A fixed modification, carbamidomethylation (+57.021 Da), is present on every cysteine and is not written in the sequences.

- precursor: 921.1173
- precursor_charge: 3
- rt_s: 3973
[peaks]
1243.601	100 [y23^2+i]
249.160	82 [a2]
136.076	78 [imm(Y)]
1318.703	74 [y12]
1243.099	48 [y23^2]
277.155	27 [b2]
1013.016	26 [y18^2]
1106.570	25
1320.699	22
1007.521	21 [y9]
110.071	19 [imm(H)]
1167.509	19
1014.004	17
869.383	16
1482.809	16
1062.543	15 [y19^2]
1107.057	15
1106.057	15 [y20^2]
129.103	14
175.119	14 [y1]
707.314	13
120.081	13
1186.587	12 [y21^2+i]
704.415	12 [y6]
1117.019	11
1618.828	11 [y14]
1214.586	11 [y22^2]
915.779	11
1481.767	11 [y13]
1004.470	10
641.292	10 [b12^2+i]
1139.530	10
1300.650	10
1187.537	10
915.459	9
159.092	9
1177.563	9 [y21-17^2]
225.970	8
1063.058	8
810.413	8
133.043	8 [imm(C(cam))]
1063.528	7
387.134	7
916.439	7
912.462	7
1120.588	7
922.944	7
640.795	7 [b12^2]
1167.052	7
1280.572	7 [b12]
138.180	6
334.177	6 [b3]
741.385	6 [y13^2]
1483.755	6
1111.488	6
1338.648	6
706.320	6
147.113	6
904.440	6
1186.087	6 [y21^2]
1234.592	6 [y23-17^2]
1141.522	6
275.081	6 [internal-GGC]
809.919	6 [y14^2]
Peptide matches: {"YLGGCSVGSYVHYPTISTDMLSVVR": 0.99}
Mods: only the fixed ones
Molecular formula: C122H189N31O38S2
Monoisotopic mass: 2760.3251 Da
Matched intensity: 64%
Backbone bonds with an ion: 12 of 24
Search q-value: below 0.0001
Taxon: Scophthalmus maximus

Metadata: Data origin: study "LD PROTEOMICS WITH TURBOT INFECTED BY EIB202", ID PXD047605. The analysed material came from Scophthalmus maximus. Sample details: material: liver lipid droplets; time: 48 hours post-injection; treatment: PBS injection (control). Proteins were subjected to digestion with trypsin. Acquisition details: instrument Q Exactive HF, fragmentation HCD.